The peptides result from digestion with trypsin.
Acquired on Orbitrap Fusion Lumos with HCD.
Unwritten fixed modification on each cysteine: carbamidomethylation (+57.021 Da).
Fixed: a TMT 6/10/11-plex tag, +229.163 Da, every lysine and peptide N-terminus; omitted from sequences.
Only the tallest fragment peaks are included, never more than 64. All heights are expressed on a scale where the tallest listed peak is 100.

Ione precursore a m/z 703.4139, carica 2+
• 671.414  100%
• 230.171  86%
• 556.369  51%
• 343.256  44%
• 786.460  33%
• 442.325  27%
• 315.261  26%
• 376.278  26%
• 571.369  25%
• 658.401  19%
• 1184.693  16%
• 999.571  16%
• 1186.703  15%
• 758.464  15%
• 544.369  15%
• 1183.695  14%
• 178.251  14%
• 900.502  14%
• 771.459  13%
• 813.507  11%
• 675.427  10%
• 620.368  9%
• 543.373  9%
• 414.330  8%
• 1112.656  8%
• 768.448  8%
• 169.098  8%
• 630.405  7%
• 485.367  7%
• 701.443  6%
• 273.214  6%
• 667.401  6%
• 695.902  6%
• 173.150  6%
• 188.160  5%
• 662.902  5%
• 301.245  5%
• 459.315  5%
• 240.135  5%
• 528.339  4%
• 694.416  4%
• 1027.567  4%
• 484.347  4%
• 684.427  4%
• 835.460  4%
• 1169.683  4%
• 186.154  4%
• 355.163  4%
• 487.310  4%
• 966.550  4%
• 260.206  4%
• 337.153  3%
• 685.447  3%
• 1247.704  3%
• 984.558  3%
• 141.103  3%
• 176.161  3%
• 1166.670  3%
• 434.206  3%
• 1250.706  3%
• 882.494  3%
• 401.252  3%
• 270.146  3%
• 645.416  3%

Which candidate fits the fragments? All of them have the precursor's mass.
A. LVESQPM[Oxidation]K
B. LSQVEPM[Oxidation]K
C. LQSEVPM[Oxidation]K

A, peptide LVESQPM[Oxidation]K.

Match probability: 90%
Other candidates: LVESQP[Oxidation]MK, probability 5%
What each peak is (first sequence):
230.171 intact tag
315.261 a1
343.256 b1
376.278 y1
414.330 a2
442.325 b2
459.315 y2-CH4SO
543.373 a3
556.369 y3-CH4SO
571.369 b3
620.368 y3
630.405 a4
658.401 b4
671.414 parent-CH4SO++
684.427 y4-CH4SO
694.416 parent-H2O++
758.464 a5
768.448 b5-H2O
771.459 y5-CH4SO
786.460 b5
835.460 y5
900.502 y6-CH4SO
966.550 b7-CH4SO
999.571 y7-CH4SO